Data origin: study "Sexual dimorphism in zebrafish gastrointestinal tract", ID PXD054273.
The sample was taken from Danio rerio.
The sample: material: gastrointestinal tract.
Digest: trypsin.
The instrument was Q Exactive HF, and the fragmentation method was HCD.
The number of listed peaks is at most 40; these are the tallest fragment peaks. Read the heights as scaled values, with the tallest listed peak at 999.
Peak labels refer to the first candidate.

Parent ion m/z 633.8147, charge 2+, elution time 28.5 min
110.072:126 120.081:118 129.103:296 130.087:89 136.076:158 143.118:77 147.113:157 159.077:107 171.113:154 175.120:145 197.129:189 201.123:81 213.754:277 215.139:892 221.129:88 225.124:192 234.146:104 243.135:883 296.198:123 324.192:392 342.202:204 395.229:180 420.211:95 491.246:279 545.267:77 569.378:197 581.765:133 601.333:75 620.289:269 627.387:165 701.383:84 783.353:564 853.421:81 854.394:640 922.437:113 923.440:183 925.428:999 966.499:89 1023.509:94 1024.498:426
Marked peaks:
y1-H2O+	129.103
y1-NH3+	130.087
imm(Y)	136.076
internal-VA-CO	143.118
y1+	147.113
internal-VA	171.113
a2+	215.139
b2-H2O+	225.124
y2+	234.146
b2+	243.135
b3-H2O+	324.192
b3+	342.202
b4-H2O+	395.229
y3+	420.211
y4+	491.246
y5+	620.289
y6+	783.353
y7+	854.394
y8+	925.428
y9+	1024.498
Peptide: ELVAAYEAE(cam)SK
Confidence in the match: 90%
Modified residues: carbamidomethylation on E9 | Formula: C55H87N13O21 | Theoretical neutral mass: 1265.6139 Da | Matched intensity: 73% | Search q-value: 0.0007 | From protein: Chitinase, acidic.3 isoform X1 (chia.3, A0AC58GPZ0) | Location: 161-171 | Measured neutral mass: 1265.615 Da | Order taken from the database: E1-L2